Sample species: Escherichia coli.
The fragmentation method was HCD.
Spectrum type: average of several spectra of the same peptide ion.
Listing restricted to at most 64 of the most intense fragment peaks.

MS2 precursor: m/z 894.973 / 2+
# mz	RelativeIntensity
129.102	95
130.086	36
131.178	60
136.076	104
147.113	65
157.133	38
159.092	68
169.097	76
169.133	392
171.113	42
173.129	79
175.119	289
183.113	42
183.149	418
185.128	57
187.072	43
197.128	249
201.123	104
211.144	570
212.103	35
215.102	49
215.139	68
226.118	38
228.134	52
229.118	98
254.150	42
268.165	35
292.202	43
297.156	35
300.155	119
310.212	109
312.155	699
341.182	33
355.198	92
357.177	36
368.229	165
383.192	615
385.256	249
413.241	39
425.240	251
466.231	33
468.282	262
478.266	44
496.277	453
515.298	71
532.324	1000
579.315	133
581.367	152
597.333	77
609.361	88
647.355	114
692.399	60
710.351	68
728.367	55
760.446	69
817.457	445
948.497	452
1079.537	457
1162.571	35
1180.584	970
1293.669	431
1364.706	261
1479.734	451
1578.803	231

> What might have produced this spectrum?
{"LPVDALTMMGLDFPLR": "99%"}

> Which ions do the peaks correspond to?
175.119 y1 | 385.256 y3 | 532.324 y4 | 647.355 y5 | 817.457 y7 | 948.497 y8 | 1079.537 y9 | 1180.584 y10 | 1293.669 y11 | 1364.706 y12 | 1479.734 y13 | 1578.803 y14 | 211.144 b2 | 310.212 b3 | 425.240 b4 | 496.277 b5 | 609.361 b6 | 368.229 y3-NH3 | 515.298 y4-NH3 | 1162.571 y10-H2O | 292.202 b3-H2O | 478.266 b5-H2O | 692.399 b7-H2O | 183.149 a2 | 468.282 a5 | 581.367 a6 | 157.133 int AL-CO | 169.133 int PV-CO | 171.113 int GL | 185.128 int AL | 187.072 int DA | 197.128 int PV | 201.123 int LD-CO | 215.102 int VD | 215.139 int LT | 229.118 int LD | 300.155 int DAL | 312.155 int PVD | 383.192 int PVDA | 597.333 int PVDALT

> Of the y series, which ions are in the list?
y1, y3, y4, y5, y7, y8, y9, y10, y11, y12, y13 and y14.

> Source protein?
N-acetyl-D-glucosamine kinase (nagK, P75959), residues 160 to 175.

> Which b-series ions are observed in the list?
b2, b3, b4, b5 and b6.

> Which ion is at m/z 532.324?
The ion at m/z 532.324 is y4, corresponding to the last 4 residues (FPLR), charge 1+.